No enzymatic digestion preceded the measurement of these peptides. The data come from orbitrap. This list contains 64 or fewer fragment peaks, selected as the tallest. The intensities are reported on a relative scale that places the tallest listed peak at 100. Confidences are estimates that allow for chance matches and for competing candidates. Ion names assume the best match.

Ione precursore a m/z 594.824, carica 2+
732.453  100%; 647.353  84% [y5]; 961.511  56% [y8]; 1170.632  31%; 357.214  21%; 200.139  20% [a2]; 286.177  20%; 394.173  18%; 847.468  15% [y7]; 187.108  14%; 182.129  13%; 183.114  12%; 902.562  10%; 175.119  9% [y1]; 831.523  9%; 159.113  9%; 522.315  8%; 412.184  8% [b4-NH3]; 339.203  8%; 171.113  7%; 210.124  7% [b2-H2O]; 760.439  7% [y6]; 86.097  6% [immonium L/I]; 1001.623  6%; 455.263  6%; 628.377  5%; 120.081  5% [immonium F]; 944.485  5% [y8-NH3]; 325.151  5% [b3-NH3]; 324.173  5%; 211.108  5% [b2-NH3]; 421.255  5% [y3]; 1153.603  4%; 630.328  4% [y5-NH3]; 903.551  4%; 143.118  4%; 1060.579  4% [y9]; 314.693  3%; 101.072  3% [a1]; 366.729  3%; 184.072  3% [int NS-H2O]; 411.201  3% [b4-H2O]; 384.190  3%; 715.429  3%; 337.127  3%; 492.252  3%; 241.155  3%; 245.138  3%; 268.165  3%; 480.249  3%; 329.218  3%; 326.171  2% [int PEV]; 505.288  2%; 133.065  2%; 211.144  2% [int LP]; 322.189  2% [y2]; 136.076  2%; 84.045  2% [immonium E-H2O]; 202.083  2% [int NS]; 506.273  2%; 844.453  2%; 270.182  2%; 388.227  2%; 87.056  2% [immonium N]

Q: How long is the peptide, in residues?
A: Number of residues: 10.

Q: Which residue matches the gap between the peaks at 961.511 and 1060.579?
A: The gap amounts to 99.068; the matching residue is valine (V) at residue mass 99.068.

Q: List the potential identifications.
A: QVNSLPEVFR
P(correct): 0.99
Alternative assignments: none close

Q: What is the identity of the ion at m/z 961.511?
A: It is y8 at m/z 961.511: the last 8 residues (NSLPEVFR), charge 1+.

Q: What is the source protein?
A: Protein-L-histidine N-pros-methyltransferase (METTL9, Q9H1A3), residues 272 to 281.

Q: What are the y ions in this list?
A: y1, y2, y3, y5, y6, y7, y8 and y9.